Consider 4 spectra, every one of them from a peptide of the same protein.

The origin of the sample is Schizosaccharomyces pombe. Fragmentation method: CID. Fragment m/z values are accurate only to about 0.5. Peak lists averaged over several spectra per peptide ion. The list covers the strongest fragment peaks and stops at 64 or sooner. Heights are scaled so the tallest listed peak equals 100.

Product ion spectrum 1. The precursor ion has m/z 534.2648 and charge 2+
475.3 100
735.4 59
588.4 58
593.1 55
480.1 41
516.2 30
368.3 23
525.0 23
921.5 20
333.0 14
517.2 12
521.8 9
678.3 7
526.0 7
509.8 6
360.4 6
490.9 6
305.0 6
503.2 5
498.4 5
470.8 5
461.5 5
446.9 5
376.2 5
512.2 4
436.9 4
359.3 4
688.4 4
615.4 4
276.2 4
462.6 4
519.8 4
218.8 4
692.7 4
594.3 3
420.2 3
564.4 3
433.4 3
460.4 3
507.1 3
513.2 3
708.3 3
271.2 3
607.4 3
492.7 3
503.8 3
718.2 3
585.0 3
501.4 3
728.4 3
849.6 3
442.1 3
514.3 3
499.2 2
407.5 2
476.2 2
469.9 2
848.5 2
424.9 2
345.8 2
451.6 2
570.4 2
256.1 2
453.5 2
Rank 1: C[Carbamidomethyl]ATM[Oxidation]LEKAK - 0.85
Identified fragments:
m/z 333.0: b3
m/z 368.3: y6++
m/z 475.3: y4
m/z 476.2: y4 iso1
m/z 480.1: b4
m/z 525.0: p-H2O++
m/z 570.4: y5-H2O
m/z 588.4: y5
m/z 593.1: b5
m/z 735.4: y6
m/z 921.5: b8

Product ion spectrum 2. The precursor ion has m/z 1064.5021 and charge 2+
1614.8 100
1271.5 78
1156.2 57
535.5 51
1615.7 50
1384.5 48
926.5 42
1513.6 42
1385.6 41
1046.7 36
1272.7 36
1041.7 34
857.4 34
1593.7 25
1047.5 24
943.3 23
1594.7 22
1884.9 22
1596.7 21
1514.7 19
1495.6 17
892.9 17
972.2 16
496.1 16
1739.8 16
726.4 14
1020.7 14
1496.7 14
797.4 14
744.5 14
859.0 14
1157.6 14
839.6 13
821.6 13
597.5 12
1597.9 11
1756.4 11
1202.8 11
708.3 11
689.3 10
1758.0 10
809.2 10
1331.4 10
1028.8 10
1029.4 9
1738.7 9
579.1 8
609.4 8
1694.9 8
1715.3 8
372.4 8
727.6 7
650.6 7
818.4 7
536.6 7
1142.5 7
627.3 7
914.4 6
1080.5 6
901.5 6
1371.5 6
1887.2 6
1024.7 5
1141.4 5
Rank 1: ELTAVTELDDDEFDYKPK - 0.99
Identified fragments:
m/z 372.4: y3
m/z 496.1: b5-H2O
m/z 535.5: y4
m/z 536.6: y4 iso1
m/z 579.1: y9++
m/z 597.5: b6-H2O
m/z 627.3: y10-H2O++
m/z 650.6: y5
m/z 726.4: b7-H2O
m/z 727.6: b7-H2O iso1
m/z 744.5: b7
m/z 797.4: y6
m/z 839.6: b8-H2O
m/z 857.4: b8
m/z 892.9: y15++
m/z 926.5: y7
m/z 943.3: y16++ or b16++
m/z 1024.7: y8-NH3
m/z 1041.7: y8
m/z 1156.2: y9
m/z 1271.5: y10
m/z 1272.7: y10 iso1
m/z 1331.4: b12
m/z 1384.5: y11
m/z 1385.6: y11 iso1
m/z 1495.6: y12-H2O
m/z 1496.7: y12-H2O iso1
m/z 1513.6: y12
m/z 1514.7: y12 iso1
m/z 1593.7: b14
m/z 1594.7: b14 iso1
m/z 1596.7: y13-H2O
m/z 1614.8: y13
m/z 1615.7: y13 iso1
m/z 1738.7: b15-H2O
m/z 1884.9: b16

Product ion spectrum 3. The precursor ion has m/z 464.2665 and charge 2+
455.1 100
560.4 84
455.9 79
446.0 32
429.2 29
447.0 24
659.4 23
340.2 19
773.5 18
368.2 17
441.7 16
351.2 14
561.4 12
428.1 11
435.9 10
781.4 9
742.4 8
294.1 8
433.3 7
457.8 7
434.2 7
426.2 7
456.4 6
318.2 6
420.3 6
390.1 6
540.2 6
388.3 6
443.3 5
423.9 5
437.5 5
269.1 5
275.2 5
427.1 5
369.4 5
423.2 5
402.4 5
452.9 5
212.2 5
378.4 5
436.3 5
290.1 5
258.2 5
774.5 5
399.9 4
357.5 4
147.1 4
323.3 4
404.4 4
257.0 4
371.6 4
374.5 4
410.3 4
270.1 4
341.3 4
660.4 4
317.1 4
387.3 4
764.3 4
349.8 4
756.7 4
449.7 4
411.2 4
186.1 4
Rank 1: GPNVTALQK - 0.99
Identified fragments:
m/z 147.1: y1
m/z 258.2: y2-NH3
m/z 269.1: b3
m/z 275.2: y2
m/z 340.2: a4
m/z 351.2: b4-NH3
m/z 368.2: b4
m/z 369.4: b4 iso1
m/z 388.3: y3
m/z 435.9: y8++
m/z 455.1: p-H2O++
m/z 540.2: b6
m/z 560.4: y5
m/z 561.4: y5 iso1
m/z 659.4: y6
m/z 660.4: y6 iso1
m/z 773.5: y7
m/z 774.5: y7 iso1
m/z 781.4: b8

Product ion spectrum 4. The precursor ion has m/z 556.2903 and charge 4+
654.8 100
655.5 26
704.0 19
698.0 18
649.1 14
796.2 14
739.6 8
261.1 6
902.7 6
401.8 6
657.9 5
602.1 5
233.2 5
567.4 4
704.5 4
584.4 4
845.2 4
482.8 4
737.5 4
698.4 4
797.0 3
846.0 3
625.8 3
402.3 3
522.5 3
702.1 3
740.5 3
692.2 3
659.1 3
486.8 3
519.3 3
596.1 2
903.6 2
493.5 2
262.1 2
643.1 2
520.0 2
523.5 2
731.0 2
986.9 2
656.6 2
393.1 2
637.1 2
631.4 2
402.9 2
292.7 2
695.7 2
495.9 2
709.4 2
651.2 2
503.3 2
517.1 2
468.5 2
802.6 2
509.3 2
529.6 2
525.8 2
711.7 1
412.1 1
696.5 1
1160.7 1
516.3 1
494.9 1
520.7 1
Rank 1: IFSANVIYHLFDAFTAHQK - 0.99
Identified fragments:
m/z 233.2: a2
m/z 261.1: b2
m/z 401.8: y7++
m/z 584.4: y5
m/z 654.8: y17+++
m/z 657.9: y11++
m/z 698.0: y18-H2O+++ or y18-NH3+++
m/z 704.0: y18+++
m/z 739.6: y12++
m/z 796.2: y13++
m/z 902.7: y15++

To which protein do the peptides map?
Eukaryotic translation initiation factor 5B (SPAC56F8.03, Q10251).

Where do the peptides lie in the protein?
ELTAVTELDDDEFDYKPK (88-105), GPNVTALQK (244-252), CATMLEKAK (874-882), IFSANVIYHLFDAFTAHQK (909-927).

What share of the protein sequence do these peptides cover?
55/1079 residues (5%).